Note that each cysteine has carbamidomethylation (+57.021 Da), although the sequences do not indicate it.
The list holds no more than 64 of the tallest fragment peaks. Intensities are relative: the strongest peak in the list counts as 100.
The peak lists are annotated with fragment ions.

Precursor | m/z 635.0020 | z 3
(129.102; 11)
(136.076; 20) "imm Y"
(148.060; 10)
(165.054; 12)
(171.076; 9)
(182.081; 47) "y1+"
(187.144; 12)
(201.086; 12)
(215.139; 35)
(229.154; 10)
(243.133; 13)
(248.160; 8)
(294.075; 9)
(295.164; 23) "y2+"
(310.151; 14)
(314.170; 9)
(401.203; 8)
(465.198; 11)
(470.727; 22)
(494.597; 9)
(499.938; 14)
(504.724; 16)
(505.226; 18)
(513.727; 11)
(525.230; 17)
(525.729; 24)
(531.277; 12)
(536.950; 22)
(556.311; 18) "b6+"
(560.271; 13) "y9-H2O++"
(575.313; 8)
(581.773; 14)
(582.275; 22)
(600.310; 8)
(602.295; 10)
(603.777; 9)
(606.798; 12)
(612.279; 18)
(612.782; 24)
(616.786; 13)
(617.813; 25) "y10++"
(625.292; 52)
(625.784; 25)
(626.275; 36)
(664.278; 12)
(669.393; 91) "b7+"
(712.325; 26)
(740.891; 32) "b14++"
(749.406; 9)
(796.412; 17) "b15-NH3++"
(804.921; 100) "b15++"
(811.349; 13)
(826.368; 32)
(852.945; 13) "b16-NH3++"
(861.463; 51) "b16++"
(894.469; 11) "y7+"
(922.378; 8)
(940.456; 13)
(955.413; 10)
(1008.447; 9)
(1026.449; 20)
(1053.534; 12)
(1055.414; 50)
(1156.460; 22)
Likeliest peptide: KAAVGELPDQSKQQQIY [fairly confident, 90%]
Modifications: none
Calculated mass: 1901.9847 Da
Bond coverage: 6 of 16

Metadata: The sample: run type: standard. Fragmented using HCD. The peptides are synthetic standards.